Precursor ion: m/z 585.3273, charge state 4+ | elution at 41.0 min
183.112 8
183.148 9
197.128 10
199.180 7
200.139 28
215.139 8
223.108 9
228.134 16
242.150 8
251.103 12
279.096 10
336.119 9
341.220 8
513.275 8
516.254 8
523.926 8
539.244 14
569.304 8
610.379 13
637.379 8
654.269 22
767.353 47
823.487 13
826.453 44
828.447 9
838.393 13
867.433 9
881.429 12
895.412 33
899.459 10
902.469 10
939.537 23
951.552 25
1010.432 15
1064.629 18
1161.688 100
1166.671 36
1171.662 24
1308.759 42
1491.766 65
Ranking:
- EIEKSTQTIFPLQNVH(+57.02)IRK, 0.35
Precursor neutral mass: 2337.280 Da
Peaks accounted for: y3-NH3^2 at 200.139, a2 at 215.139, b5-H2O at 569.304, y4 at 610.379, y6 at 823.487, b8-H2O at 899.459, y7 at 951.552, y8 at 1064.629, y9 at 1161.688, y10 at 1308.759

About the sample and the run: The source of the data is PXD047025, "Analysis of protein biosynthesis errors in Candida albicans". Taxonomy: Candida albicans. Conditions of this sample: strain: T0; genotype: wild type; material: cells; medium: YPD; time: exponential phase (OD 1.0-1.5). The sample was digested using trypsin. Data acquired on Q Exactive.